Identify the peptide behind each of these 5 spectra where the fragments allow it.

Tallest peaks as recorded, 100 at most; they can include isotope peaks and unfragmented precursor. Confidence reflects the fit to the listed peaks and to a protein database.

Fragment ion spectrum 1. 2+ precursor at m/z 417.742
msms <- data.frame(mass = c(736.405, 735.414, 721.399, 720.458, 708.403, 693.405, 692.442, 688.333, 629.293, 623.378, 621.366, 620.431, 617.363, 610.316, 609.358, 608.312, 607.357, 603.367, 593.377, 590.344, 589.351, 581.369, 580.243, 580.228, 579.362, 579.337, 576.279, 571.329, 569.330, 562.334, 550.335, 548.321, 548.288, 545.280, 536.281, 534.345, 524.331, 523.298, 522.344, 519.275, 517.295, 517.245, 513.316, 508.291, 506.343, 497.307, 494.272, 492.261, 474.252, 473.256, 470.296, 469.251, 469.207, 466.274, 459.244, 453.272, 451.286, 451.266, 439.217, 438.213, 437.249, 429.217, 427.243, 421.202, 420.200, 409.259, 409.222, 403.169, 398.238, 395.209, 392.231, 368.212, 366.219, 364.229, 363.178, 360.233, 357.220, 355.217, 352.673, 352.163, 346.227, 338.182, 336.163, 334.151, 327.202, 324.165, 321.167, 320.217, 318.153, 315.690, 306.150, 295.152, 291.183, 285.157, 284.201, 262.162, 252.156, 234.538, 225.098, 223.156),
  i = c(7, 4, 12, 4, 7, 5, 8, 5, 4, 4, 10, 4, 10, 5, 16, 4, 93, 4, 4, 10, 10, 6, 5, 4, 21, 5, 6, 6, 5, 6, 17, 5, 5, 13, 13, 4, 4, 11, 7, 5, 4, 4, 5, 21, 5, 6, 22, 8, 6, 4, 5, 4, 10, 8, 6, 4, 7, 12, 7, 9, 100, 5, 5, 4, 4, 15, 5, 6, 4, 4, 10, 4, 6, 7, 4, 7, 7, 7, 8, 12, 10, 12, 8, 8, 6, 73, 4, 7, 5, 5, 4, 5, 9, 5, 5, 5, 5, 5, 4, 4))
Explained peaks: nothing assigned
Sequence: unknown

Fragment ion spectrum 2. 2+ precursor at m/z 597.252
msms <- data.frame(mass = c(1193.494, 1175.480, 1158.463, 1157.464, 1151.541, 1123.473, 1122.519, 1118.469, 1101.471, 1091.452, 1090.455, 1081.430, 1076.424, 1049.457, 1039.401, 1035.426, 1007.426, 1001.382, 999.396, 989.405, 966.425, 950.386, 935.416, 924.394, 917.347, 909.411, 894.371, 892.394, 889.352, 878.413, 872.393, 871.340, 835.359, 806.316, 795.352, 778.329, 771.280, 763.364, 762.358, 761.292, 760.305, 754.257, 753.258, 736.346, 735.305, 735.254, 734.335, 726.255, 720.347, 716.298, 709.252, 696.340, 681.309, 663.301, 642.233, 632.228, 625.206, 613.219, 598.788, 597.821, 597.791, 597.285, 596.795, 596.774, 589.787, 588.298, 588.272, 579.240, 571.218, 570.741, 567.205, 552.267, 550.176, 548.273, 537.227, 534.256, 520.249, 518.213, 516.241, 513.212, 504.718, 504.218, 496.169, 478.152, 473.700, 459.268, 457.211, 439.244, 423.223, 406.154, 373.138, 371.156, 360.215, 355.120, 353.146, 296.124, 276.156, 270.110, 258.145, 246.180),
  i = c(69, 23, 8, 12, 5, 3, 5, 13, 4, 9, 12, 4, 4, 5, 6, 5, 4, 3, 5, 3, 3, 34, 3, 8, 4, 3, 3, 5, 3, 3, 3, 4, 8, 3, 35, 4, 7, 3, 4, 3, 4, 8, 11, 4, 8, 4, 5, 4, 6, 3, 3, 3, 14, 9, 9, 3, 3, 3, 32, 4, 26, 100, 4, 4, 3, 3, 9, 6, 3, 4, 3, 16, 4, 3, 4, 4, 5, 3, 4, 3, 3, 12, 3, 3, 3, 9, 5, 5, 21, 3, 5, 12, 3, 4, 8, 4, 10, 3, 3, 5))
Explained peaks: 276.156 = y2 +EK, 423.223 = y3 +F, 552.267 = y4 +E, 681.309 = y5 +E, 795.352 = y6 +N, 924.394 = y7 +E, 1007.426 = y8 +T(-18.01), 504.218 = y8^2, 270.110 = b3 +GET(-18.01), 642.233 = b6 +ENE, 771.280 = b7 +E, 258.145 = y2-18, 534.256 = y4-18, 663.301 = y5-18, 778.329 = y6-17, 1118.469 = y9-18, 496.169 = b5-17, 625.206 = b6-17, 753.258 = b7-18, 1193.494 = p, 373.138 = internal ENE, 504.718 = y8^2+i, 754.257 = b7-18+i
Sequence: GET(-18.01)ENEEFEK - 85%
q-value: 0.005

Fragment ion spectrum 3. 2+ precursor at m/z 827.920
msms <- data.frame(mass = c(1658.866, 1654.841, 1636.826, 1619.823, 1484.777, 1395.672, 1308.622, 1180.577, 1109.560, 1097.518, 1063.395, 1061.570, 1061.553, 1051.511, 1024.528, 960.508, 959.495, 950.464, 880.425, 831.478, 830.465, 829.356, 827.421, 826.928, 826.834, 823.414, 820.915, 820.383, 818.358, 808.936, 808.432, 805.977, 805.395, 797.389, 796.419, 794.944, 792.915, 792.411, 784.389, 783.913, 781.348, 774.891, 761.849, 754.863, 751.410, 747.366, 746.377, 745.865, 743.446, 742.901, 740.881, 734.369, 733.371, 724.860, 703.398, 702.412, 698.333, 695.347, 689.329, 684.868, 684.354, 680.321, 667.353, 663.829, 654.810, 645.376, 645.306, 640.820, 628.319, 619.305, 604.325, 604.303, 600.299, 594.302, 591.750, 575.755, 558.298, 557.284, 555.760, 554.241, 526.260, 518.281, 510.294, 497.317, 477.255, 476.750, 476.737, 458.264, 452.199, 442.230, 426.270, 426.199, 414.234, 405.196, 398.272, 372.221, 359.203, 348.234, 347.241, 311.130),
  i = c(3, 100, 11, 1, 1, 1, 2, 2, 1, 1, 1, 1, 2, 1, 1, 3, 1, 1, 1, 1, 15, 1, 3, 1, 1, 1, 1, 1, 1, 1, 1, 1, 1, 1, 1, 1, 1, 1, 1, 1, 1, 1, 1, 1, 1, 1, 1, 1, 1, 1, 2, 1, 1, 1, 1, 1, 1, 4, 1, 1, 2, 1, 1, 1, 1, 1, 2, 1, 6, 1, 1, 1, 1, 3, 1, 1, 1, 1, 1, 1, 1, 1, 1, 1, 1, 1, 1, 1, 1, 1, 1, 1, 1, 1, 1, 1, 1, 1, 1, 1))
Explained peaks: 604.325 = y5, 703.398 = y6 +V, 960.508 = y8 +QE, 1061.553 = y9 +T, 628.319 = y10^2 +H(+57.02), 684.868 = y11^2 +L, 792.411 = y14^2 +TGG, 594.302 = b6, 695.347 = b7 +T, 823.414 = b8 +Q, 476.737 = b9^2 +E, 1051.511 = b10 +V, 526.260 = b10^2, 1180.577 = b11 +E, 1308.622 = b12 +Q, 654.810 = b12^2, 1395.672 = b13 +S, 698.333 = b13^2, 754.863 = b14^2 +L, 458.264 = y4-17, 619.305 = y10-18^2, 733.371 = y13-17^2, 805.395 = b8-18, 689.329 = b13-18^2, 745.865 = b14-18^2, 667.353 = a7, 1654.841 = p
Sequence: ATGGLH(+57.02)TQEVEQSLK - 40%

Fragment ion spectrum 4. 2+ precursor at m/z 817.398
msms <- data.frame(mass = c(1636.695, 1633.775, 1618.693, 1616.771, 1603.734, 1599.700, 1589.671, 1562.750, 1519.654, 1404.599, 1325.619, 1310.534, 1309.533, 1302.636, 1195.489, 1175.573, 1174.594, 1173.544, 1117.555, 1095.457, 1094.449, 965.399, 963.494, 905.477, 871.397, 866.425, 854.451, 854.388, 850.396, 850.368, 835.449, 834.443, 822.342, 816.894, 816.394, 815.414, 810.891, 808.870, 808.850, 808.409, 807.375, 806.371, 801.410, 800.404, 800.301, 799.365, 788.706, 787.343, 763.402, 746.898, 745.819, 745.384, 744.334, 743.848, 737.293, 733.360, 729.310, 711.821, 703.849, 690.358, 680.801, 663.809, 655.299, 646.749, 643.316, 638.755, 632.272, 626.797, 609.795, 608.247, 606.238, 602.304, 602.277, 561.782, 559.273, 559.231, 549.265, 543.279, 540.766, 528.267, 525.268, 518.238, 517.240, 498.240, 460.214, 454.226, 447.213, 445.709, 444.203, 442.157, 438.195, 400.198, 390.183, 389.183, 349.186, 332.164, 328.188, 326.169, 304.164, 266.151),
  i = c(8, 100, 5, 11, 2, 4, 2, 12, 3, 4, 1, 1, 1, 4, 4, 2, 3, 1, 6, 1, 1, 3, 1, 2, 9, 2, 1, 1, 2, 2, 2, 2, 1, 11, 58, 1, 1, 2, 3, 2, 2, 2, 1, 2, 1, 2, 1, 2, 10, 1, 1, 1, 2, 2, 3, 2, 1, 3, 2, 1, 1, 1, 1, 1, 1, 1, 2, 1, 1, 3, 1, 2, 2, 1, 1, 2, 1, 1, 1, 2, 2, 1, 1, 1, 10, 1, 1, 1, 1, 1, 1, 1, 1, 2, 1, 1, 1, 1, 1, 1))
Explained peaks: 763.402 = y7, 834.443 = y8 +A, 905.477 = y9 +A, 1117.555 = y11 +PD, 559.273 = y11^2, 1174.594 = y12 +G, 1302.636 = y13 +Q, 733.360 = y14^2 +Y, 1562.750 = y15 +P, 332.164 = b3 +APY, 460.214 = b4 +Q, 517.240 = b5 +G, 729.310 = b7 +PD, 871.397 = b9 +AA, 745.384 = y7-18, 643.316 = y13-17^2, 304.164 = a3, 808.409 = p-18^2, 808.870 = p-17^2, 389.183 = internal PYQ, 390.183 = internal PYQ+i, 835.449 = y8+i
Sequence: APYQGPDAAPGALDYK - 99%
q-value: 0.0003

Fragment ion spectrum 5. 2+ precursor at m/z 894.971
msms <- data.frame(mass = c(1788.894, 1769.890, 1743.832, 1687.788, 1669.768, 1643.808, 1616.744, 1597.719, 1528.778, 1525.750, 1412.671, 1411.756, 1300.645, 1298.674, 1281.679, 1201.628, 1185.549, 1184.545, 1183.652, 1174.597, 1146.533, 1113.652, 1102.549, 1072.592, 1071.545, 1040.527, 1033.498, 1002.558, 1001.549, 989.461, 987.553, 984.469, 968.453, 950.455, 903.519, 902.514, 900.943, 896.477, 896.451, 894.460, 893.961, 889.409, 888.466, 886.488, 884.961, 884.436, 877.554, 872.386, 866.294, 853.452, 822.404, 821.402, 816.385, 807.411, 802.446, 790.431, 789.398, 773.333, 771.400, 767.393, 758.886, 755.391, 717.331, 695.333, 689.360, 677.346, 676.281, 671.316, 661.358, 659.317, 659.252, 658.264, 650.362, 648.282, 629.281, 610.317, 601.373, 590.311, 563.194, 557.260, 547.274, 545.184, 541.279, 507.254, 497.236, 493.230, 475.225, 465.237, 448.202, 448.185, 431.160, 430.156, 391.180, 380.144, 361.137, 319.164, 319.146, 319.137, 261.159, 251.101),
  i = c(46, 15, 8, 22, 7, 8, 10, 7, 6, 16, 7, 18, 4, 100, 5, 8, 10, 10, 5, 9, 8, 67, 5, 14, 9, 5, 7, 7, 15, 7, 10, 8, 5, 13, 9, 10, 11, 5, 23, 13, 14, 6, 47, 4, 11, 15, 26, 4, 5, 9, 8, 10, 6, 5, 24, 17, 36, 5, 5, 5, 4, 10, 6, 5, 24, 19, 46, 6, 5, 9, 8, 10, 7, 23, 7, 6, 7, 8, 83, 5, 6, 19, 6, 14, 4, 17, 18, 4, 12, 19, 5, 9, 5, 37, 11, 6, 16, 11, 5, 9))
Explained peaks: 590.311 = y5, 677.346 = y6 +S, 790.431 = y7 +L, 1113.652 = y10 +PLL, 361.137 = b3 +(+57.02)-SDT, 563.194 = b5 +SD, 676.281 = b6 +I, 773.333 = b7 +P, 886.488 = y8-17, 1411.756 = y13-17, 430.156 = b4-18, 545.184 = b5-18, 658.264 = b6-18, 648.282 = a6, 431.160 = b4-18+i
Sequence: (+57.02)-SDTSDIPLLLSQVESK - 35%

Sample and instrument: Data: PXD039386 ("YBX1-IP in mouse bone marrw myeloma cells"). Taxon: Mus musculus. The sample: material: bone marrow myeloma cells; treatment: immunoprecipitation with anti-YBX1 antibody; extract: YBX1 immunoprecipitate, in-gel trypsin digest. Proteins were subjected to digestion with trypsin. The instrument was Q Exactive HF, and the fragmentation method was CID.